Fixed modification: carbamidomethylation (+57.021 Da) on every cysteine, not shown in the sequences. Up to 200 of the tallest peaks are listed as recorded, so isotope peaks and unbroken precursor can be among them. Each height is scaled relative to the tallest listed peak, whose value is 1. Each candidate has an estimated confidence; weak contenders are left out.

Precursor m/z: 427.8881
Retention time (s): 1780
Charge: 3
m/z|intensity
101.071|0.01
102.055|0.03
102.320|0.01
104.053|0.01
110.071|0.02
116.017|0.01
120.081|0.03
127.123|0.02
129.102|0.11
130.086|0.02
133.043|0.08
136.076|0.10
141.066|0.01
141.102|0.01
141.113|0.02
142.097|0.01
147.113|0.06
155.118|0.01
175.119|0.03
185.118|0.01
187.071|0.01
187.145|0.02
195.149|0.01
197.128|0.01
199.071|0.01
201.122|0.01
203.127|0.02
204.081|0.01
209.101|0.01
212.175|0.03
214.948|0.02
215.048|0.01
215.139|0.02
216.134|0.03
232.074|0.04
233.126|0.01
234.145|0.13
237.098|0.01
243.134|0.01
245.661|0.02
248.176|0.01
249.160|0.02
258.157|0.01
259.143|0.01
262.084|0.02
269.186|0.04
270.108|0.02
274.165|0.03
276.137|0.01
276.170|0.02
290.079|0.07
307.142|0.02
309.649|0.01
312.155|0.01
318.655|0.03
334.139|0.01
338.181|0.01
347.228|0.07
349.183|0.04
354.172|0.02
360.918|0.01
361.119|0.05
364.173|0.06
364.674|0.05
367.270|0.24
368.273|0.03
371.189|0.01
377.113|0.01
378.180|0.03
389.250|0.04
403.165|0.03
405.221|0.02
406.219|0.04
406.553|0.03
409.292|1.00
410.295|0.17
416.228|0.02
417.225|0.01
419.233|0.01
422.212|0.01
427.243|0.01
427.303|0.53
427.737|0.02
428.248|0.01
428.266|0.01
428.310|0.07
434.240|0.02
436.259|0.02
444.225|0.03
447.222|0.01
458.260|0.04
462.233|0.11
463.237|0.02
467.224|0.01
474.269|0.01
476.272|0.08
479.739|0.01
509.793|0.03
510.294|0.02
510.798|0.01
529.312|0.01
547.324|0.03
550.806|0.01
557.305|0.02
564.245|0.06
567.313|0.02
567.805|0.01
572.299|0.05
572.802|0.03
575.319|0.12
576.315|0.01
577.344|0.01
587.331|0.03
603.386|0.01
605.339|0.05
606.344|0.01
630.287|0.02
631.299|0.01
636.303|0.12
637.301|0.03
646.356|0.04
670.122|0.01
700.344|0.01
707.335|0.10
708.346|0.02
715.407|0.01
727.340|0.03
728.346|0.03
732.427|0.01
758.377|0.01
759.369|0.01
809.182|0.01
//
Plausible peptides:
- KFEGIACEISK 0.99
Modifications: only the fixed ones
Elemental formula: C56H92N14O18S
Bond coverage: 9 of 10
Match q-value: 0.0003
Organism: Homo sapiens
Peak labels:
* 147.113 = y1+
* 234.145 = y2+
* 347.228 = y3+
* 476.272 = y4+
* 636.303 = y5+
* 318.655 = y5++
* 707.335 = y6+
* 354.172 = y6++
* 276.170 = b2+
* 405.221 = b3+
* 462.233 = b4+
* 575.319 = b5+
* 646.356 = b6+
* 129.102 = y1-H2O+
* 130.086 = y1-NH3+
* 216.134 = y2-H2O+
* 458.260 = y4-H2O+
* 309.649 = y5-H2O++
* 258.157 = b2-H2O+
* 259.143 = b2-NH3+
* 444.225 = b4-H2O+
* 557.305 = b5-H2O+
* 248.176 = a2+
* 434.240 = a4+
* 547.324 = a5+
* 422.212 = p-NH3+++
* 334.139 = int FEG
* 361.119 = int ACE
* 403.165 = int CEI
* 447.222 = int FEGI
* 102.055 = immonium E
* 120.081 = immonium F
* 133.043 = immonium C(cam)
* 463.237 = b4+ M+1
* 637.301 = y5+ M+1

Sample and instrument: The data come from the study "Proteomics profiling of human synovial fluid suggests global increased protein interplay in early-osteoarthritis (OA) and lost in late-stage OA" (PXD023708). The sample derives from Homo sapiens. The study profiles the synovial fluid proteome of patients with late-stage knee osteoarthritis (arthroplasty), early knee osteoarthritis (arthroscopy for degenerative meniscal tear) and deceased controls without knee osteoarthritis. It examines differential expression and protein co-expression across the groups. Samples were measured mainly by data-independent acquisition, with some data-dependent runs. Conditions of this sample: material: synovial fluid; clinical group: knee osteoarthritis. Cleavage enzyme: trypsin. Fragmentation by HCD; spectra measured on Q Exactive HF-X.